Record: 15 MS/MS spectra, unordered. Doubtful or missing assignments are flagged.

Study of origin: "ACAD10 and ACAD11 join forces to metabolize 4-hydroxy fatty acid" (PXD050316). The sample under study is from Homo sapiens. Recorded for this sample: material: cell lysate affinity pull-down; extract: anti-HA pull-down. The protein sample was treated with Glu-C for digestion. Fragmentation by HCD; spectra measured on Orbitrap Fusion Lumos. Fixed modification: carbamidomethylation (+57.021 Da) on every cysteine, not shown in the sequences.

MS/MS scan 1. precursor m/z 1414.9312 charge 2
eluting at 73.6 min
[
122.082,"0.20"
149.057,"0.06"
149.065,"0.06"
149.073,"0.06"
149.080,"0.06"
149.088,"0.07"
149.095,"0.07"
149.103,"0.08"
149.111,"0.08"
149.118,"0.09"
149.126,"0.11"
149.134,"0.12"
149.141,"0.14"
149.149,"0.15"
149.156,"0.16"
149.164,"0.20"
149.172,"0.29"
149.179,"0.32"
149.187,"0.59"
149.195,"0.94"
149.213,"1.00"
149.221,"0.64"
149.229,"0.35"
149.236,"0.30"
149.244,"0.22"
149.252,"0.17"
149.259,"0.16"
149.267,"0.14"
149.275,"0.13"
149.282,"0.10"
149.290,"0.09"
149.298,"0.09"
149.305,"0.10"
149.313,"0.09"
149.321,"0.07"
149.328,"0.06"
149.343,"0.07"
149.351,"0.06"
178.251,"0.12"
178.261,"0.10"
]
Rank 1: not identified

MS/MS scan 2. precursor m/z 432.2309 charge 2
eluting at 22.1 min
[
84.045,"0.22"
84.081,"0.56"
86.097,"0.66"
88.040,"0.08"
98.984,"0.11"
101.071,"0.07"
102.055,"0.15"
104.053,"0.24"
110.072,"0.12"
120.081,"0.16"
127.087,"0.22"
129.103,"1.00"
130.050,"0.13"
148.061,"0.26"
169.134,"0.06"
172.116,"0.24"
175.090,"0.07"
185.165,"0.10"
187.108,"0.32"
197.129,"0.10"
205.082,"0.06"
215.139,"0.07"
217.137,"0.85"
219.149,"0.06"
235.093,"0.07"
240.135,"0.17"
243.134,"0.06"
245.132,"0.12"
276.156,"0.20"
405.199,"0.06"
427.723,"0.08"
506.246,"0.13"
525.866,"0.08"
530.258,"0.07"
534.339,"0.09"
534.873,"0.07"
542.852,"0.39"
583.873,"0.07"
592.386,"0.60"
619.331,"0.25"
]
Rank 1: MILTEKE - fairly high
Peak labels:
148.061,y1
276.156,y2
405.199,y3
506.246,y4
619.331,y5
245.132,b2
130.050,y1-18
217.137,a2
84.045,E-18 immonium
84.081,K-17 immonium
86.097,L/I immonium
102.055,E immonium
104.053,M immonium

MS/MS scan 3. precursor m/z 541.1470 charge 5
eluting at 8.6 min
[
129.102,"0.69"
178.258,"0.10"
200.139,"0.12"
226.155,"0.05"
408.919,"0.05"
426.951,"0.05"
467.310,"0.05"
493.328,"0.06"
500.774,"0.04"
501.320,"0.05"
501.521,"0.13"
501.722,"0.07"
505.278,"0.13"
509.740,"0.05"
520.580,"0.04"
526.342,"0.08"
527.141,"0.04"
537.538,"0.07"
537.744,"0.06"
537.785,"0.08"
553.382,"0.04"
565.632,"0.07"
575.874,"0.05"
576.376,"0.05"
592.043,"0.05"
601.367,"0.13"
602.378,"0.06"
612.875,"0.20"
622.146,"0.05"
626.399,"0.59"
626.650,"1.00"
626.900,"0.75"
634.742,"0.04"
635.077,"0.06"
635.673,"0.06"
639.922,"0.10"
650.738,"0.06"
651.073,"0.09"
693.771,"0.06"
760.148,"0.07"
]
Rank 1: unassigned

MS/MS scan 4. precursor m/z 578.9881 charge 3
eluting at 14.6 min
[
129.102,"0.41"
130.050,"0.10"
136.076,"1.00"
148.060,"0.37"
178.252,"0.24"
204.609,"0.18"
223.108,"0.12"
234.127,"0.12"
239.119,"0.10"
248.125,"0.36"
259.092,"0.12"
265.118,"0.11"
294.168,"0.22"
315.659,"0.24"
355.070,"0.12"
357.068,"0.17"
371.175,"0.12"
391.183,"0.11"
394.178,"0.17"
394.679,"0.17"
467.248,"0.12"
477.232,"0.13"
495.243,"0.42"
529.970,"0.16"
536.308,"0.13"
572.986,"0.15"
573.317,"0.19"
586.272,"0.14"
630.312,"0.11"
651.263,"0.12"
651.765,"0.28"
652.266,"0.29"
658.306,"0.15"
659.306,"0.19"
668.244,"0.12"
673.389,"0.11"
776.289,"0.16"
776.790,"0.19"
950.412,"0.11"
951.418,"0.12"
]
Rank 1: EYRKDKIRQKIEE - low
Peak labels:
148.060,y1
673.389,b10(2+)
130.050,y1-18
259.092,y2-18
536.308,b8-18(2+)
265.118,a2
572.986,parent-18(3+)
573.317,parent-17(3+)
136.076,Y immonium

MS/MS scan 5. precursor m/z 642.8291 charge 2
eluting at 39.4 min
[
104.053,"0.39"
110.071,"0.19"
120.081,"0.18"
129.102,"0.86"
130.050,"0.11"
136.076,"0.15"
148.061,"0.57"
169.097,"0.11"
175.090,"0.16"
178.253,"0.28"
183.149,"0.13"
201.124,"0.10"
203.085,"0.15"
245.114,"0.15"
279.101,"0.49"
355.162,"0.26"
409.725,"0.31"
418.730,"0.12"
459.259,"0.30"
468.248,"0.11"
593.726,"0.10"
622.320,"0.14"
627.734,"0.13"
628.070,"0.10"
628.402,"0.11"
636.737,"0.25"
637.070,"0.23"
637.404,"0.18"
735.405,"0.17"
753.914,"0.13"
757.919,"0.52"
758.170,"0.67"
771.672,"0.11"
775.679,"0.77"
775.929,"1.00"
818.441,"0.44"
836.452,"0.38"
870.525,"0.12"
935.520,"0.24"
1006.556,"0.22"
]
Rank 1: LPEQPAVTVAME - high
Peak labels:
148.061,y1
279.101,y2
468.248,b4
735.405,b7
836.452,b8
935.520,b9
1006.556,b10
130.050,y1-18
818.441,b8-18
183.149,a2
355.162,internal PEQ
622.320,internal PEQPAV
104.053,M immonium

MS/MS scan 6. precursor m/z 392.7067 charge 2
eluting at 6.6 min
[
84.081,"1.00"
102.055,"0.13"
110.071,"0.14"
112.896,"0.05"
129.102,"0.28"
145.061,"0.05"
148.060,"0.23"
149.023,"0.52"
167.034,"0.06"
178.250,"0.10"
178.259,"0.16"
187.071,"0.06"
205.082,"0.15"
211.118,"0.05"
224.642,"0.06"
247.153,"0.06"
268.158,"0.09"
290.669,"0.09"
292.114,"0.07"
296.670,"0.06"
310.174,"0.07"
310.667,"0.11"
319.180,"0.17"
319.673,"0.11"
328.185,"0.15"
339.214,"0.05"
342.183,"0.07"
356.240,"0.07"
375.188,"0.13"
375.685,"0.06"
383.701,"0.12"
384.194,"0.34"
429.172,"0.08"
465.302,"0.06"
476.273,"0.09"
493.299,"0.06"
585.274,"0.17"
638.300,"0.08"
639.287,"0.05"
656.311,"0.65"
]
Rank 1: KARHSGE - fairly high
Peak labels:
148.060,y1
205.082,y2
292.114,y3
429.172,y4
585.274,y5
656.311,y6
356.240,b3
493.299,b4
247.153,b4(2+)
290.669,b5(2+)
319.180,b6(2+)
187.071,y2-18
638.300,y6-18
639.287,y6-17
339.214,b3-17
476.273,b4-17
310.174,b6-18(2+)
310.667,b6-17(2+)
465.302,a4
383.701,parent-18(2+)
384.194,parent-17(2+)
145.061,internal SG
84.081,K-17 immonium
102.055,E immonium
110.071,H immonium

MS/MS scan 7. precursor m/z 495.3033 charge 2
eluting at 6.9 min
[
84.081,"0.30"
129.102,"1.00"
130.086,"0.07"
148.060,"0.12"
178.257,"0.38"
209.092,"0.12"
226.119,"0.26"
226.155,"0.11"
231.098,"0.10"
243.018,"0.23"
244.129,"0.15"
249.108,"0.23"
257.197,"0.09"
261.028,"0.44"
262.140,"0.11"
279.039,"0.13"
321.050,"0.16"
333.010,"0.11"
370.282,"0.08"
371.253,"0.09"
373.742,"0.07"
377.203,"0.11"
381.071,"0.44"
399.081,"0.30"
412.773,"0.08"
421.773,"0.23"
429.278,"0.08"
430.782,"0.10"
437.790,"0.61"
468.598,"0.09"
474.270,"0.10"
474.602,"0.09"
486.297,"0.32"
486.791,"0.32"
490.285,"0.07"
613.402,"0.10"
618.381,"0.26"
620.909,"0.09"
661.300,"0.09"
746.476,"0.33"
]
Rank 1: DKKKIKTE - high
Peak labels:
148.060,y1
249.108,y2
377.203,y3
490.285,y4
618.381,y5
746.476,y6
373.742,y6(2+)
437.790,y7(2+)
244.129,b2
613.402,b5
371.253,b6(2+)
421.773,b7(2+)
231.098,y2-18
429.278,y7-17(2+)
226.119,b2-18
412.773,b7-18(2+)
486.297,parent-18(2+)
486.791,parent-17(2+)
257.197,internal KK
370.282,internal KKI
84.081,K-17 immonium

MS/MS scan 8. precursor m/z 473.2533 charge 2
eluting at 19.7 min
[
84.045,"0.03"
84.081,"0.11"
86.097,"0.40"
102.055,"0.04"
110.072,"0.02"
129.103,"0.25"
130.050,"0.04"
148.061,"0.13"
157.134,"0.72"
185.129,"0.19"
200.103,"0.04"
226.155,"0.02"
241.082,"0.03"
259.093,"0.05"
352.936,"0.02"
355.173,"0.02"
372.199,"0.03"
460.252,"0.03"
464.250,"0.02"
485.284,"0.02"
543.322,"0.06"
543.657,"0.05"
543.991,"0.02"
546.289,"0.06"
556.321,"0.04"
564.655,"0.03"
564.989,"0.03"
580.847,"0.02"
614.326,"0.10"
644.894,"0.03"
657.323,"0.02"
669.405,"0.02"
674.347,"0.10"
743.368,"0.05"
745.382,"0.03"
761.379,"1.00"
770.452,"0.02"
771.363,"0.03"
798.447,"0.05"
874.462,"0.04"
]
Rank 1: ALSQRLEE - high
Peak labels:
148.061,y1
546.289,y4
674.347,y5
761.379,y6
874.462,y7
185.129,b2
556.321,b5
669.405,b6
798.447,b7
130.050,y1-18
259.093,y2-18
657.323,y5-17
743.368,y6-18
157.134,a2
770.452,a7
464.250,parent-18(2+)
372.199,internal SQR
485.284,internal LSQR
84.045,E-18 immonium
86.097,L/I immonium
102.055,E immonium

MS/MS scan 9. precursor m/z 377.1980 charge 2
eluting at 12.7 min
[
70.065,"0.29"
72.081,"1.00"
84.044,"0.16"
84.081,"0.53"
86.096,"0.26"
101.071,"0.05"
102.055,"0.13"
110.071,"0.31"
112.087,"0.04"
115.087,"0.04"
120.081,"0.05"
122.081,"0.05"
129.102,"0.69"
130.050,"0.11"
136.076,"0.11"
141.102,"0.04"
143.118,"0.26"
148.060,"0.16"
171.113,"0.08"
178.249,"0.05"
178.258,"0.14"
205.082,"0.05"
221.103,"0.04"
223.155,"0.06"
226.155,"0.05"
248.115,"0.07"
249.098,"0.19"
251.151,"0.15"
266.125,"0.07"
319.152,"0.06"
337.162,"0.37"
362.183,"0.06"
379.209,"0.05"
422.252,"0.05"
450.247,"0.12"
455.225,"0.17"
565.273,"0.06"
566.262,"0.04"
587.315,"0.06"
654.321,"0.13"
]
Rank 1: VAQHLGE - fairly high
Peak labels:
148.060,y1
205.082,y2
455.225,y4
654.321,y6
171.113,b2
130.050,y1-18
565.273,y5-18
566.262,y5-17
319.152,y6-17(2+)
143.118,a2
223.155,internal HL-28
251.151,internal HL
266.125,internal QH
337.162,internal AQH
379.209,internal QHL
450.247,internal AQHL
72.081,V immonium
84.044,E-18 immonium
86.096,L/I immonium
101.071,Q immonium
102.055,E immonium
110.071,H immonium

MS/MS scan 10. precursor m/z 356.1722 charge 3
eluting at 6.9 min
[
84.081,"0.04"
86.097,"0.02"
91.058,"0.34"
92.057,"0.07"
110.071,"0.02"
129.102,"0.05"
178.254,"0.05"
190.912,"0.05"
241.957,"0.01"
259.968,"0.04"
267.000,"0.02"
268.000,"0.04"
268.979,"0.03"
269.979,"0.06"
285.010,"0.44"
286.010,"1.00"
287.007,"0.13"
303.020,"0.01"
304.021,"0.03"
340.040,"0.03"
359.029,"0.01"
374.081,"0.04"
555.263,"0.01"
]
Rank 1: LSSSHHNRE - low
Peak labels:
555.263,y4
86.097,L/I immonium
110.071,H immonium

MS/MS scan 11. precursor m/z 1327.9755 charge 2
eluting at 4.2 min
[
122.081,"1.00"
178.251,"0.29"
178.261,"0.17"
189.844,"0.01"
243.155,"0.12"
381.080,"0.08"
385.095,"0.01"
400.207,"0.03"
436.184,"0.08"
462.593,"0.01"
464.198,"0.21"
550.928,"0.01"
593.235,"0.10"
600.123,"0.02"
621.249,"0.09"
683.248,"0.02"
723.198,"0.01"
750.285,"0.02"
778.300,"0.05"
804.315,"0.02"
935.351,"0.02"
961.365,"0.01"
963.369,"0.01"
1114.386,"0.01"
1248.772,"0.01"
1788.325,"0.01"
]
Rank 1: unknown

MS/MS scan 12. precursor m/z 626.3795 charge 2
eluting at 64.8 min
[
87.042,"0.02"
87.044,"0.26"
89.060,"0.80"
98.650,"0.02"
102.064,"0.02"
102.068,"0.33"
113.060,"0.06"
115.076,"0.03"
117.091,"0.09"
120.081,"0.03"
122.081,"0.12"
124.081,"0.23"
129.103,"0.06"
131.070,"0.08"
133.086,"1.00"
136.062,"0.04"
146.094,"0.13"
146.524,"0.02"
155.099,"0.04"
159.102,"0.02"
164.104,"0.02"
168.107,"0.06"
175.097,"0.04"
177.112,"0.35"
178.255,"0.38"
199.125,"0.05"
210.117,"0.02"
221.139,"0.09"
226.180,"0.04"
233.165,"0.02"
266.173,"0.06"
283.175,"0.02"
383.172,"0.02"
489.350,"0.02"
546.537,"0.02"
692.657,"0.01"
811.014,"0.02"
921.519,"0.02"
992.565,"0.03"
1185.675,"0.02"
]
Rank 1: unknown

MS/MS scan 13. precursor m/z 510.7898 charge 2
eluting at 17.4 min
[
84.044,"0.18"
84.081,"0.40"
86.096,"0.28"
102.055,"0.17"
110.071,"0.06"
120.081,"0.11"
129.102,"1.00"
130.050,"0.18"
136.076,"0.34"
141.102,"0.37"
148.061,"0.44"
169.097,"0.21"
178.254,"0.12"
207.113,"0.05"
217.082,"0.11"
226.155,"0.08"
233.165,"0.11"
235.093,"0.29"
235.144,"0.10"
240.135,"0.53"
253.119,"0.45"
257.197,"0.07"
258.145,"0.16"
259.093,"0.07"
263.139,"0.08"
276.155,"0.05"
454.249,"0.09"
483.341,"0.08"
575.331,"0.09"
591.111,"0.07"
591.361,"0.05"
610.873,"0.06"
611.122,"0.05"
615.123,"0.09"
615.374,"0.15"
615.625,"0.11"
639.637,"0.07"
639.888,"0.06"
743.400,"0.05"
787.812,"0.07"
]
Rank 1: unidentified

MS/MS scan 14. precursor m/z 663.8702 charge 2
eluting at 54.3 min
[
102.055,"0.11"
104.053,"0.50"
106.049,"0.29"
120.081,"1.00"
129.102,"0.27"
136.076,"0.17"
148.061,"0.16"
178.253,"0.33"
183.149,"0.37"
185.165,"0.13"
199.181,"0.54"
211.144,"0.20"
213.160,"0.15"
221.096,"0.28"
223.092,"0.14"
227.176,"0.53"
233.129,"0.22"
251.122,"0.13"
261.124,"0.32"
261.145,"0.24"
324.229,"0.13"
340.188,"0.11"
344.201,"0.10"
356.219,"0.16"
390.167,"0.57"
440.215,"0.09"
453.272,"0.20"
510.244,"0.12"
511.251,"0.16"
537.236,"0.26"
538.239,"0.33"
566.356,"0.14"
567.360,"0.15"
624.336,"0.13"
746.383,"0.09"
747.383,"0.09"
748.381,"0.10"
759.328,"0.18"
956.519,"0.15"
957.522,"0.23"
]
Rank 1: LVMVPNVEAILE - low
Peak labels:
148.061,y1
261.145,y2
213.160,b2
344.201,b3
356.219,y3-18
185.165,a2
102.055,E immonium
104.053,M immonium

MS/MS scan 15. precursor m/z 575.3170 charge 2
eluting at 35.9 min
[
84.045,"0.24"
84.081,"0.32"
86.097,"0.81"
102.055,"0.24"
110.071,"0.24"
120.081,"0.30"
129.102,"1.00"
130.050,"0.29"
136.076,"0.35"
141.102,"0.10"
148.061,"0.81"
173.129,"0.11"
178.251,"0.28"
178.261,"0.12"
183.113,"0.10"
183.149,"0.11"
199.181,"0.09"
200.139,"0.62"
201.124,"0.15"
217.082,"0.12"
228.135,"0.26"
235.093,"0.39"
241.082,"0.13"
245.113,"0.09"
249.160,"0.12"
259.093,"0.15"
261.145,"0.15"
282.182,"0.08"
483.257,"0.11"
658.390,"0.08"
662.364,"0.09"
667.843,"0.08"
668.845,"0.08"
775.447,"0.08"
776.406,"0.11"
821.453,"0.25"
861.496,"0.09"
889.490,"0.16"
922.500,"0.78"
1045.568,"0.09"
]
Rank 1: NLTYRQLLE - high
Peak labels:
148.061,y1
261.145,y2
658.390,y5
821.453,y6
922.500,y7
228.135,b2
776.406,b6
889.490,b7
130.050,y1-18
200.139,a2
861.496,a7
84.045,E-18 immonium
86.097,L/I immonium
102.055,E immonium
136.076,Y immonium